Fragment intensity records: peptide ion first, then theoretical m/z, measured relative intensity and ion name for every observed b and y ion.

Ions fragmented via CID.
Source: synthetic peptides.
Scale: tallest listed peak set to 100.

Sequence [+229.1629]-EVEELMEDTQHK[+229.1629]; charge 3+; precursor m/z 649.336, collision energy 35
m/z = 257.17 ab = 24 id = y2++
m/z = 321.20 ab = 1 id = y3++
m/z = 359.21 ab = 7 id = b1
m/z = 371.72 ab = 17 id = y4++
m/z = 376.28 ab = 71 id = y1
m/z = 429.24 ab = 19 id = y5++
m/z = 458.28 ab = 5 id = b2
m/z = 493.76 ab = 4 id = y6++
m/z = 513.33 ab = 100 id = y2
m/z = 559.28 ab = 9 id = y7++
m/z = 587.32 ab = 11 id = b3
m/z = 615.82 ab = 13 id = y8++
m/z = 641.39 ab = 7 id = y3
m/z = 680.34 ab = 4 id = y9++
m/z = 716.37 ab = 42 id = b4
m/z = 742.44 ab = 12 id = y4
m/z = 744.86 ab = 3 id = y10++
m/z = 785.87 ab = 23 id = b11++
m/z = 794.40 ab = 14 id = y11++
m/z = 829.45 ab = 71 id = b5
m/z = 857.47 ab = 11 id = y5
m/z = 960.49 ab = 31 id = b6
m/z = 986.51 ab = 6 id = y6
m/z = 1089.53 ab = 21 id = b7
m/z = 1117.55 ab = 2 id = y7
m/z = 1204.56 ab = 24 id = b8
m/z = 1305.61 ab = 5 id = b9
m/z = 1433.67 ab = 9 id = b10

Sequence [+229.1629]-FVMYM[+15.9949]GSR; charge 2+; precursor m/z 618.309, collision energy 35
m/z = 175.12 ab = 7 id = y1
m/z = 262.15 ab = 1 id = y2
m/z = 315.14 ab = 2 id = y5++
m/z = 319.17 ab = 16 id = y3
m/z = 377.24 ab = 100 id = b1
m/z = 466.21 ab = 4 id = y4
m/z = 476.31 ab = 90 id = b2
m/z = 607.35 ab = 62 id = b3
m/z = 629.27 ab = 12 id = y5
m/z = 760.31 ab = 43 id = y6
m/z = 770.41 ab = 86 id = b4
m/z = 859.38 ab = 67 id = y7
m/z = 917.45 ab = 46 id = b5
m/z = 974.47 ab = 16 id = b6
m/z = 1061.50 ab = 40 id = b7

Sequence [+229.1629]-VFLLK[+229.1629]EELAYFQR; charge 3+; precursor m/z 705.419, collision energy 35
m/z = 225.63 ab = 3 id = y3++
m/z = 303.18 ab = 3 id = y2
m/z = 329.24 ab = 19 id = b1
m/z = 399.22 ab = 1 id = y6++
m/z = 450.25 ab = 7 id = y3
m/z = 476.31 ab = 15 id = b2
m/z = 530.37 ab = 25 id = b5++
m/z = 589.39 ab = 23 id = b3
m/z = 594.89 ab = 32 id = b6++
m/z = 613.31 ab = 11 id = y4
m/z = 659.41 ab = 56 id = b7++
m/z = 684.35 ab = 27 id = y5
m/z = 715.95 ab = 38 id = b8++
m/z = 751.47 ab = 90 id = b9++
m/z = 763.43 ab = 21 id = y10++
m/z = 797.43 ab = 29 id = y6
m/z = 819.97 ab = 19 id = y11++
m/z = 833.01 ab = 64 id = b10++
m/z = 893.51 ab = 100 id = y12++
m/z = 906.54 ab = 21 id = b11++
m/z = 926.47 ab = 19 id = y7
m/z = 970.57 ab = 45 id = b12++
m/z = 1055.52 ab = 14 id = y8

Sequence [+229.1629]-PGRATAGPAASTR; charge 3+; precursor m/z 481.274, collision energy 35
m/z = 175.12 ab = 19 id = y1
m/z = 253.14 ab = 2 id = y5++
m/z = 270.68 ab = 16 id = b3++
m/z = 276.17 ab = 5 id = y2
m/z = 301.67 ab = 28 id = y6++
m/z = 306.19 ab = 3 id = b4++
m/z = 327.22 ab = 3 id = b1
m/z = 330.18 ab = 8 id = y7++
m/z = 356.72 ab = 9 id = b5++
m/z = 363.20 ab = 10 id = y3
m/z = 365.70 ab = 5 id = y8++
m/z = 384.24 ab = 6 id = b2
m/z = 392.24 ab = 12 id = b6++
m/z = 416.22 ab = 10 id = y9++
m/z = 420.75 ab = 36 id = b7++
m/z = 434.24 ab = 15 id = y4
m/z = 451.74 ab = 13 id = y10++
m/z = 469.27 ab = 100 id = b8++
m/z = 505.27 ab = 32 id = y5
m/z = 529.79 ab = 6 id = y11++
m/z = 540.35 ab = 32 id = b3
m/z = 558.30 ab = 43 id = y12++
m/z = 583.83 ab = 51 id = b11++
m/z = 602.33 ab = 46 id = y6
m/z = 611.38 ab = 7 id = b4
m/z = 634.35 ab = 43 id = b12++
m/z = 659.35 ab = 21 id = y7
m/z = 712.43 ab = 2 id = b5
m/z = 730.38 ab = 7 id = y8
m/z = 783.47 ab = 2 id = b6
m/z = 831.43 ab = 2 id = y9
m/z = 840.49 ab = 5 id = b7
m/z = 902.47 ab = 3 id = y10

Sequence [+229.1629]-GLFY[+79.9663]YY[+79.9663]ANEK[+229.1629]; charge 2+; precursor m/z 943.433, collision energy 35
m/z = 287.19 ab = 20 id = b1
m/z = 376.28 ab = 100 id = y1
m/z = 400.28 ab = 59 id = b2
m/z = 505.32 ab = 35 id = y2
m/z = 547.34 ab = 78 id = b3
m/z = 548.75 ab = 13 id = y6++
m/z = 619.36 ab = 40 id = y3
m/z = 670.26 ab = 3 id = y7++
m/z = 690.40 ab = 41 id = y4
m/z = 743.80 ab = 8 id = y8++
m/z = 790.37 ab = 78 id = b4
m/z = 800.34 ab = 5 id = y9++
m/z = 933.43 ab = 16 id = y5
m/z = 953.44 ab = 20 id = b5
m/z = 1096.49 ab = 69 id = y6
m/z = 1196.47 ab = 30 id = b6
m/z = 1267.50 ab = 22 id = b7
m/z = 1339.52 ab = 55 id = y7
m/z = 1381.55 ab = 36 id = b8
m/z = 1486.59 ab = 40 id = y8
m/z = 1510.59 ab = 52 id = b9
m/z = 1599.67 ab = 17 id = y9

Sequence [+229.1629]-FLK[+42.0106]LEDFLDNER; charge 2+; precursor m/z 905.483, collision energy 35
m/z = 304.16 ab = 1 id = y2
m/z = 377.24 ab = 20 id = b1
m/z = 418.20 ab = 41 id = y3
m/z = 490.32 ab = 17 id = b2
m/z = 533.23 ab = 5 id = y4
m/z = 646.32 ab = 5 id = y5
m/z = 660.43 ab = 46 id = b3
m/z = 773.51 ab = 28 id = b4
m/z = 793.38 ab = 100 id = y6
m/z = 818.43 ab = 3 id = b11++
m/z = 908.41 ab = 8 id = y7
m/z = 1017.58 ab = 92 id = b6
m/z = 1037.45 ab = 17 id = y8
m/z = 1150.54 ab = 27 id = y9
m/z = 1164.65 ab = 15 id = b7
m/z = 1277.73 ab = 11 id = b8
m/z = 1320.64 ab = 19 id = y10
m/z = 1392.76 ab = 41 id = b9
m/z = 1433.73 ab = 17 id = y11
m/z = 1506.80 ab = 3 id = b10
m/z = 1635.85 ab = 9 id = b11

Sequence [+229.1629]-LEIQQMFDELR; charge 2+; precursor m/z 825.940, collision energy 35
m/z = 288.20 ab = 41 id = y2
m/z = 340.17 ab = 5 id = y5++
m/z = 343.25 ab = 43 id = b1
m/z = 417.25 ab = 70 id = y3
m/z = 472.30 ab = 78 id = b2
m/z = 532.27 ab = 16 id = y4
m/z = 533.75 ab = 5 id = y8++
m/z = 585.38 ab = 36 id = b3
m/z = 654.82 ab = 5 id = y10++
m/z = 679.34 ab = 17 id = y5
m/z = 713.44 ab = 60 id = b4
m/z = 810.38 ab = 62 id = y6
m/z = 841.50 ab = 46 id = b5
m/z = 938.44 ab = 32 id = y7
m/z = 972.54 ab = 33 id = b6
m/z = 1066.50 ab = 32 id = y8
m/z = 1119.61 ab = 35 id = b7
m/z = 1179.58 ab = 49 id = y9
m/z = 1234.63 ab = 100 id = b8
m/z = 1308.63 ab = 48 id = y10
m/z = 1363.68 ab = 59 id = b9
m/z = 1476.76 ab = 29 id = b10

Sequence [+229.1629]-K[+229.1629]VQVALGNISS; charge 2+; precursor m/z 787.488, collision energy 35
m/z = 492.83 ab = 28 id = b5++
m/z = 549.38 ab = 31 id = b6++
m/z = 577.89 ab = 14 id = b7++
m/z = 587.43 ab = 6 id = b1
m/z = 590.31 ab = 2 id = y6
m/z = 634.91 ab = 100 id = b8++
m/z = 661.35 ab = 3 id = y7
m/z = 686.50 ab = 7 id = b2
m/z = 691.45 ab = 99 id = b9++
m/z = 734.97 ab = 36 id = b10++
m/z = 760.42 ab = 2 id = y8
m/z = 814.56 ab = 7 id = b3
m/z = 913.62 ab = 13 id = b4
m/z = 984.66 ab = 15 id = b5
m/z = 1097.74 ab = 9 id = b6
m/z = 1154.77 ab = 4 id = b7
m/z = 1268.81 ab = 3 id = b8